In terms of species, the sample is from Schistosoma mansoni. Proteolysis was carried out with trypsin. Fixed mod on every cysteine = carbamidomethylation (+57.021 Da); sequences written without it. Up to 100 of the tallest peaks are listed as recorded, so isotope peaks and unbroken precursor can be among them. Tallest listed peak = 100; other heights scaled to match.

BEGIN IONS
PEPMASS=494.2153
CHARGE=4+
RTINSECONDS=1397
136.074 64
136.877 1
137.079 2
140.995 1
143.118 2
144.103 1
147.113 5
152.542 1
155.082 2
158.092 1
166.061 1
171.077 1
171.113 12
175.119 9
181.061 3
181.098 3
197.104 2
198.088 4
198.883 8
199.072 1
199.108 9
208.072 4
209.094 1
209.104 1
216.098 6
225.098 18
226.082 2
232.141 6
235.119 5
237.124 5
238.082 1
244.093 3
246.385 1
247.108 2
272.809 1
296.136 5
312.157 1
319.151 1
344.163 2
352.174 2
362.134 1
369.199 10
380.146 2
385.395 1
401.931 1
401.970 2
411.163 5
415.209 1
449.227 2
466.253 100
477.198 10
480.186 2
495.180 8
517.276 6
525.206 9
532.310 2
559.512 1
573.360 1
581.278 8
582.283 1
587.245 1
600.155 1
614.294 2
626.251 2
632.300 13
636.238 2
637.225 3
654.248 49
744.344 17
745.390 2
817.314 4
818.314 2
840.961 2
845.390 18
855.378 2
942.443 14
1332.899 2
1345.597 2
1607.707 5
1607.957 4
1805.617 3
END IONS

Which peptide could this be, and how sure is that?
SHADNEYSQPTYDPHGR, probability 99%

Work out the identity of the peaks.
{"175.119": "y1 +R", "232.141": "y2 +G", "369.199": "y3 +H", "466.253": "y4 +P", "581.278": "y5 +D", "744.344": "y6 +Y", "845.390": "y7 +T", "942.443": "y8 +P", "225.098": "b2 +SH", "296.136": "b3 +A", "411.163": "b4 +D", "525.206": "b5 +N", "654.248": "b6 +E", "817.314": "b7 +Y", "158.092": "y1-NH3", "352.174": "y3-NH3", "449.227": "y4-NH3", "636.238": "b6-H2O", "637.225": "b6-NH3", "197.104": "a2", "626.251": "a6", "171.113": "internal PT-CO", "181.098": "internal PT-H2O", "198.088": "internal SQ-H2O", "199.108": "internal PT", "209.104": "internal HA", "216.098": "internal SQ", "226.082": "internal NE-H2O", "235.119": "internal PH", "244.093": "internal NE", "362.134": "internal EYS-H2O", "380.146": "internal EYS", "477.198": "internal PTYD", "136.074": "imm Y", "582.283": "y5 M+1", "818.314": "b7 M+1"}